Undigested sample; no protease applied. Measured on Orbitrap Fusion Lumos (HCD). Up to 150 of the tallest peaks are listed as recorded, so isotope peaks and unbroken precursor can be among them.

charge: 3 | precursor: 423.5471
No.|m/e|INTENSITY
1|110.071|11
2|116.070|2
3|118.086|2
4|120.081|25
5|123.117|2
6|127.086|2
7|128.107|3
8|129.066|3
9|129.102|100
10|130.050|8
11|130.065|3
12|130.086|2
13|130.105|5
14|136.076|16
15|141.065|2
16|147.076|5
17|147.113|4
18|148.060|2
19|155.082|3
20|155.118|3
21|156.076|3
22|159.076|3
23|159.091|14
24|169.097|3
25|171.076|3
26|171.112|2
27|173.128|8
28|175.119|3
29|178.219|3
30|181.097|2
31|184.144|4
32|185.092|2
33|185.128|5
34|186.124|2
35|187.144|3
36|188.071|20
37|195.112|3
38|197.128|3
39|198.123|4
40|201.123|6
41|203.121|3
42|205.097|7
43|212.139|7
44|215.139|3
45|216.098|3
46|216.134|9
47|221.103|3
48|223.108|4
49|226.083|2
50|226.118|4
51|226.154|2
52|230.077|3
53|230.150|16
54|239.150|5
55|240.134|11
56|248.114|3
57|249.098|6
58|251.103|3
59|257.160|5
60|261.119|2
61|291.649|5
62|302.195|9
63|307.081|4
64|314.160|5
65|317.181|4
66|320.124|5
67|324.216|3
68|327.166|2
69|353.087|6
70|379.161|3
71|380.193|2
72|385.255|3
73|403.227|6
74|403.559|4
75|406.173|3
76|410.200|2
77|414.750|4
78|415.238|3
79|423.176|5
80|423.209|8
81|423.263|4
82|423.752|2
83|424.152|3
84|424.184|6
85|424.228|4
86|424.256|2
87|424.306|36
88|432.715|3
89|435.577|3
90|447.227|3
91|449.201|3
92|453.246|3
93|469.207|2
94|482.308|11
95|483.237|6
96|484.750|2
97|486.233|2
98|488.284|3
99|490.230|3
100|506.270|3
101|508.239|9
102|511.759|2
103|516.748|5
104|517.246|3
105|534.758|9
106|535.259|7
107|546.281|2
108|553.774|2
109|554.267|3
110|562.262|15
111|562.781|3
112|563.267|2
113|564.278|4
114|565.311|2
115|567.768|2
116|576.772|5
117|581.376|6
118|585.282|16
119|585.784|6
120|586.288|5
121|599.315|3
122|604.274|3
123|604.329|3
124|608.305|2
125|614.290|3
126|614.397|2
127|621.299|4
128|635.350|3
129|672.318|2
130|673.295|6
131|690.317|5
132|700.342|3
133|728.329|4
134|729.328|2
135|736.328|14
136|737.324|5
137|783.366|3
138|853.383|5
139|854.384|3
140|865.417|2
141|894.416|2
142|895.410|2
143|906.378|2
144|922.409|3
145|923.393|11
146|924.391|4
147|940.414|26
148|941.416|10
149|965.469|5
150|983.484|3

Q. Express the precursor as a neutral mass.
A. The m/z less the proton mass (1.00728), all multiplied by 3, is 1267.619 Da.

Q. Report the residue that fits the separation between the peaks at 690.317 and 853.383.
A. The distance between the peaks is 163.066, which fits the residue mass of tyrosine (Y), 163.063.

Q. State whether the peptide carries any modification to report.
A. Modifications to report: none.

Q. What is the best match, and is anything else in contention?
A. VTKSYQKNDW
How sure: 0.99

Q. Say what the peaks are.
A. 205.097 y1; 320.124 y2; 562.262 y4; 690.317 y5; 853.383 y6; 940.414 y7; 534.758 y8^2; 585.282 y9^2; 201.123 b2; 673.295 y5-NH3; 922.409 y7-H2O; 923.393 y7-NH3; 576.772 y9-NH3^2; 173.128 a2; 317.181 TKS internal; 379.161 SYQ internal; 486.233 QKND internal; 136.076 Y immonium; 159.091 W immonium; 535.259 y8^2 isotope; 563.267 y4 isotope; 585.784 y9^2 isotope; 586.288 y9^2 2nd isotope; 854.384 y6 isotope; 924.391 y7-NH3 isotope; 941.416 y7 isotope

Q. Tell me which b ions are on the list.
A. b2.

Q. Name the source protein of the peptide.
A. Caldesmon (CALD1, Q05682), residues 168 to 177.

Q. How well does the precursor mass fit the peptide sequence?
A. The m/z calculates to 423.5472, so the error is -0.2 ppm.